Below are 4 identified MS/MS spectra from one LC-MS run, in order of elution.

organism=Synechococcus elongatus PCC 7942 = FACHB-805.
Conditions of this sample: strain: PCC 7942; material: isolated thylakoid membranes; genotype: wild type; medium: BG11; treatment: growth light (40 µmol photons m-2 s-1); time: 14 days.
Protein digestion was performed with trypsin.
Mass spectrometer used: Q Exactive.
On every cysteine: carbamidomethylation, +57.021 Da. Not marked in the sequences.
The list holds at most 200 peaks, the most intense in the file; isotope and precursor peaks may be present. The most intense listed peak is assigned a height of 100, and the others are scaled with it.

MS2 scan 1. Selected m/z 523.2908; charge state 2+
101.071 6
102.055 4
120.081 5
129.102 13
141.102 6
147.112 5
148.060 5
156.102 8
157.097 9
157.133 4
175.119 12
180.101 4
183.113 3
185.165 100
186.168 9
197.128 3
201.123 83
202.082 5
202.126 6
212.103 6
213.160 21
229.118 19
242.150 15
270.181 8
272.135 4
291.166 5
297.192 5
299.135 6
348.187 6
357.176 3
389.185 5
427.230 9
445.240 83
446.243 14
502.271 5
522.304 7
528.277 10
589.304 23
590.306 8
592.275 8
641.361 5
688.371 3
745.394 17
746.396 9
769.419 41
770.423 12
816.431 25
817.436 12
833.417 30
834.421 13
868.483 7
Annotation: 147.112 is y1 | 291.166 is y3 | 348.187 is y4 | 445.240 is y5 | 592.275 is y6 | 833.417 is y9 | 213.160 is b2 | 270.181 is b3 | 129.102 is y1-H2O | 427.230 is y5-H2O | 528.277 is y6-CH4SO | 641.361 is y7-CH4SO | 769.419 is y9-CH4SO | 868.483 is y10-CH4SO | 185.165 is a2 | 157.097 is internal-VG | 202.082 is internal-GGS | 212.103 is internal-PGG | 242.150 is internal-GAL | 299.135 is internal-PGGS | 389.185 is internal-GALM(+15.99) | 186.168 is a2 13C | 446.243 is y5 13C | 770.423 is y9-CH4SO 13C | 834.421 is y9 13C
First choice: IVGALM(+15.99)PGGSK, firm, 99%
Cleavage: one end was not made by the enzyme; Order not fixed by the main ion series: I1-V2, A4-L5, G9-S10

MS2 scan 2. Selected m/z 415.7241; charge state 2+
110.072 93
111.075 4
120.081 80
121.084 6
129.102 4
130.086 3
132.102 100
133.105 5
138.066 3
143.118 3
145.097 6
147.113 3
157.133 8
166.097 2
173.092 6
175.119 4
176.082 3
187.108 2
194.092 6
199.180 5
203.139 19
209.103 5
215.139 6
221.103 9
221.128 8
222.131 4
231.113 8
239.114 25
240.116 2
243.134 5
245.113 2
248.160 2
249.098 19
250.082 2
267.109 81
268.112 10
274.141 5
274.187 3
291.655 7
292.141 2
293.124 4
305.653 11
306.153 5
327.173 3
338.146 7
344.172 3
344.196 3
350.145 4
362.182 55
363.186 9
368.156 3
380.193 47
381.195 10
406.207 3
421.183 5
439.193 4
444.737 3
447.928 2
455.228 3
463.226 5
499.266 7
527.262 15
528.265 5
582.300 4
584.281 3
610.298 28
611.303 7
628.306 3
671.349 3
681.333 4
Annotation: 132.102 is y1 | 203.139 is y2 | 267.109 is b2 | 380.193 is b3 | 527.262 is b4 | 628.306 is b5 | 249.098 is b2-H2O | 362.182 is b3-H2O | 610.298 is b5-H2O | 305.653 is b5-H2O 2+ | 681.333 is b6-H2O | 239.114 is a2 | 499.266 is a4 | 145.097 is internal-TA-CO | 173.092 is internal-TA | 215.139 is internal-EL-CO | 243.134 is internal-EL | 110.072 is imm. H | 120.081 is imm. F | 111.075 is imm. H 13C | 121.084 is imm. F 13C | 133.105 is y1 13C | 240.116 is a2 13C | 268.112 is b2 13C | 306.153 is b5-H2O 2+ 13C | 363.186 is b3-H2O 13C | 381.195 is b3 13C | 528.265 is b4 13C | 611.303 is b5-H2O 13C
First choice: HELFTAL, good, 95%
Source protein: DUF3102 domain-containing protein (Synpcc7942_1798, Q31M91); Cleavage: one end was not made by the enzyme; Order not fixed by the main ion series: H1-E2

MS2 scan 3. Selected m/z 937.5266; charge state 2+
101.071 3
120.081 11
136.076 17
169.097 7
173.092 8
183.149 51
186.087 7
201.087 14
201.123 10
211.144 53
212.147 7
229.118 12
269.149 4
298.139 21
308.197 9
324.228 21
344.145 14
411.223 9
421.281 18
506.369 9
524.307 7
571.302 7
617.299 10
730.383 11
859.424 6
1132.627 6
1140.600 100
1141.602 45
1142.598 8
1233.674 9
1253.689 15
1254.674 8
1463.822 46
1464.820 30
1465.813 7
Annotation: 617.299 is y6 | 730.383 is y7 | 859.424 is y8 | 1140.600 is y11 | 1253.689 is y12 | 1463.822 is y14 | 201.087 is b2 | 298.139 is b3 | 411.223 is b4 | 173.092 is a2 | 169.097 is internal-PA | 183.149 is internal-PL-CO | 186.087 is internal-GQ | 211.144 is internal-PL | 308.197 is internal-PLP | 324.228 is internal-LPL | 421.281 is internal-PLPL | 524.307 is internal-PAIEL | 101.071 is imm. Q | 212.147 is internal-PL 13C | 1141.602 is y11 13C | 1142.598 is y11 13C2 | 1464.820 is y14 13C | 1465.813 is y14 13C2
First choice: AEPLPLLPAIELGAGQER, good, 90%
Cleavage: one end was not made by the enzyme; Order not fixed by the main ion series: A1-E2, P5-L6, P8-I10, G13-R18

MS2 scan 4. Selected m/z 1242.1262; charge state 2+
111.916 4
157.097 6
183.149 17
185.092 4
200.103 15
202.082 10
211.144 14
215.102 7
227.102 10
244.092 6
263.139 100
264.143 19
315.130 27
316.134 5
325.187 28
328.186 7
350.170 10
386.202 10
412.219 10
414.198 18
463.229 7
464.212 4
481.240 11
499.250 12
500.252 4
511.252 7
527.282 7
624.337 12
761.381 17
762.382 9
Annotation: 263.139 is y2 | 350.170 is y3 | 761.381 is y7 | 200.103 is b2 | 315.130 is b3 | 414.198 is b4 | 527.282 is b5 | 386.202 is a4 | 157.097 is internal-SP-CO | 183.149 is internal-PI-CO | 185.092 is internal-SP | 202.082 is internal-NS | 211.144 is internal-PI | 215.102 is internal-DV | 227.102 is internal-PE | 244.092 is internal-QD | 325.187 is internal-PIN | 328.186 is internal-DVI | 412.219 is internal-PINS | 499.250 is internal-PINSS | 511.252 is internal-PEIGN | 624.337 is internal-PEIGNL | 264.143 is y2 13C | 316.134 is b3 13C | 500.252 is internal-PINSS 13C | 762.382 is y7 13C
First choice: AQDVIANGGTPEIGNLATPINSSPF, good, 90%
Source protein: Photosystem I reaction center subunit XI (psaL, P95822); Cleavage: one end was not made by the enzyme; Order not fixed by the main ion series: A1-Q2, A6-T18, P19-S22, P24-F25